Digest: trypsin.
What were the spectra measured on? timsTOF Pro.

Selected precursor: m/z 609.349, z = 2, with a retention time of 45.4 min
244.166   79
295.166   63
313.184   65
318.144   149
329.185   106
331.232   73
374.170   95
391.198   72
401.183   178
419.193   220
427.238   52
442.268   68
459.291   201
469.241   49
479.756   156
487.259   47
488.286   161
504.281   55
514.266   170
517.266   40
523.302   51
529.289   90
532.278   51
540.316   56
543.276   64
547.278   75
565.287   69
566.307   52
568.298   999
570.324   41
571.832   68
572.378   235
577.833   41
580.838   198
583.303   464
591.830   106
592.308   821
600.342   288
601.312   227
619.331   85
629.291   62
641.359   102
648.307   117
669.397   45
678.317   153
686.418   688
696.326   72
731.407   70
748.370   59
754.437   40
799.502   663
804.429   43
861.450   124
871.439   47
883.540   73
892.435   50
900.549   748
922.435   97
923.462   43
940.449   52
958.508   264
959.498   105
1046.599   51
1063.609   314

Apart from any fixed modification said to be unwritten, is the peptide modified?
Negative.

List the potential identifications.
GPYTLNLQALK
Certainty: confident
Other contenders: none in contention

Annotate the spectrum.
{"internal LQA": 313.184, "b3": 318.144, "y3": 331.232, "a4": 391.198, "b4-H2O": 401.183, "b4": 419.193, "y4-NH3": 442.268, "y4": 459.291, "a5": 504.281, "b5-H2O": 514.266, "y9-H2O++": 523.302, "b5": 532.278, "y10-H2O++": 571.832, "y5": 572.378, "y10++": 580.838, "precursor-H2O++": 600.342, "b6-NH3": 629.291, "y6-NH3": 669.397, "y6": 686.418, "y7": 799.502, "y8": 900.549, "b9": 958.508, "y9-NH3": 1046.599, "y9": 1063.609}